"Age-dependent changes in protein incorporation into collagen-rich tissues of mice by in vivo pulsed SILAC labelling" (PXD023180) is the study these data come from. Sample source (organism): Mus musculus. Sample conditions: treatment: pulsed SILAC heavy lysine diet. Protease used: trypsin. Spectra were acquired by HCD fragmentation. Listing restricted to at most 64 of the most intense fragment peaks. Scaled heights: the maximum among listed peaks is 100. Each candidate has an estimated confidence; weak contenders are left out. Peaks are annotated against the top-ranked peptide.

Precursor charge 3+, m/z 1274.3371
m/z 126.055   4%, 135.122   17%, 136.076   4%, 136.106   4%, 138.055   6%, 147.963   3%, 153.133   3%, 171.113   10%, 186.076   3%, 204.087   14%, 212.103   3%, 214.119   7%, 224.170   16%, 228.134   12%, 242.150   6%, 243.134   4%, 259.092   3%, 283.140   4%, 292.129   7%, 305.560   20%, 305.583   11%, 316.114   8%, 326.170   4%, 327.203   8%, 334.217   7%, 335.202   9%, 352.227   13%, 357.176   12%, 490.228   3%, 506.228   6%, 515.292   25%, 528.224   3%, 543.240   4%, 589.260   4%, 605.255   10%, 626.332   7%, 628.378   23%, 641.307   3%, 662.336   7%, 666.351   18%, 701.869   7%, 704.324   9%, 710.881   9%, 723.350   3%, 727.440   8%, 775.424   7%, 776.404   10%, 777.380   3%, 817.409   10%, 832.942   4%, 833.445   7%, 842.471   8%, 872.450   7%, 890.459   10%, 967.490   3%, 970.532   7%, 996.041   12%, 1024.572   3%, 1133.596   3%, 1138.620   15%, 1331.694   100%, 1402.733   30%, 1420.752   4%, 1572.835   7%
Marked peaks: y_1-H2O (135.122); imm. Y (136.076); y_1-NH3 (136.106); y_1 (153.133); b_2 (171.113); int(NP) (212.103); int(VN) (214.119); y_2 (224.170); int(NL) (228.134); b_3 (242.150); int(LE) (243.134); int(EE) (259.092); int(PNA) (283.140); int(YQ) (292.129); int(EEG) (316.114); int(LVN) (327.203); y_3-H2O (334.217); y_3-NH3 (335.202); y_3 (352.227); b_4 (357.176); int(PTYQ) (490.228); int(YQDV) (506.228); y_4 (515.292); int(PTYQD) (605.255); int(PNAMLV) (626.332); y_5 (628.378); y_11++ (666.351); y_12++ (701.869); int(PTYQDV) (704.324); b_14++ (710.881); y_6 (727.440); b_15++ (776.404); b_8 (777.380); b_16++ (832.942); b_16++ 13C (833.445); y_7 (842.471); b_9-H2O (872.450); b_9 (890.459); y_8 (970.532); b_19++ (996.041); b_10 (1024.572); y_9 (1133.596); b_11 (1138.620); y_11 (1331.694); y_12 (1402.733); b_14 (1420.752); y_14 (1572.835)
Best candidate: VAADTFTALK(+6)NPNAMLVNLEEGLAPTYQDVLYQAK(+6)
How sure: 99%
Mods: a heavy SILAC label on K10 and a heavy SILAC label on K35
Calculated mass: 3819.9796 Da
Mass error: +2.6 ppm
Explained intensity: 82%
Bonds covered: 23 of 34
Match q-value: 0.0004
Neutral mass: 3819.989 Da
Order not shown by the fragments: V1-A2, T5-A8, P12-A14, V17-L19, G22-L23, P25-T26